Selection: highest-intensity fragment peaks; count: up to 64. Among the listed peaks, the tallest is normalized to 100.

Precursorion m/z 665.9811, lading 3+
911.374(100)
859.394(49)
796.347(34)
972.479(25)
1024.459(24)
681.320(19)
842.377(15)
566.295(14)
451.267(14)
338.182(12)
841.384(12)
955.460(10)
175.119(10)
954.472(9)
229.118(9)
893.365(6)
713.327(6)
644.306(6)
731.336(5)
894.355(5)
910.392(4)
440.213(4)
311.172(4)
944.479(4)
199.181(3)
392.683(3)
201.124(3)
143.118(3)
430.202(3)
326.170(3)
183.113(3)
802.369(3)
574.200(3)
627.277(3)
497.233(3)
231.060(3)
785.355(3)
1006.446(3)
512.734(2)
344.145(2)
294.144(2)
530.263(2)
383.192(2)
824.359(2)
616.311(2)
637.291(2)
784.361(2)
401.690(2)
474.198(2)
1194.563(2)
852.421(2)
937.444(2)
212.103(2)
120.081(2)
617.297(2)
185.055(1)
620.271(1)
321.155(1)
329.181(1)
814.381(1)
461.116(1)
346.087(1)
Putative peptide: NPVEGFSAGLIDDN[Deamidated]DLYR
Confidence: high, 98%
Chemical formula: C87H130N22O32 | Monoisotopic mass: 1994.9222 Da | Error: -0.3 ppm | Cleavages seen: 16 of 17 | Species: Homo sapiens | Precursor neutral mass: 1994.921 Da
Fragment assignments: y1 (175.119), y2 (338.182), y3 (451.267), y4 (566.295), y5 (681.320), y6 (796.347), y7 (911.374), y8 (1024.459), y8^2 (512.734), y10 (1194.563), b2 (212.103), b3 (311.172), b4 (440.213), b5 (497.233), b6 (644.306), b7 (731.336), b8 (802.369), b9 (859.394), b10 (972.479), y2-NH3 (321.155), y7-H2O (893.365), y7-NH3 (894.355), y8-H2O (1006.446), b3-NH3 (294.144), b6-NH3 (627.277), b7-H2O (713.327), b8-H2O (784.361), b9-H2O (841.384), b10-H2O (954.472), b10-NH3 (955.460), a6 (616.311), a10 (944.479), internal-VE-CO (201.124), internal-VE (229.118), internal-DD (231.060), internal-PVE (326.170), internal-SAGL (329.181), internal-IDD (344.145), internal-DDN[Deamidated] (346.087), internal-PVEG (383.192), internal-DDN[Deamidated]D (461.116), internal-PVEGF (530.263), internal-PVEGFS (617.297), immonium F (120.081)

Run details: The sample was sourced from Homo sapiens. Cleavage enzyme: trypsin. The fragments were produced by HCD.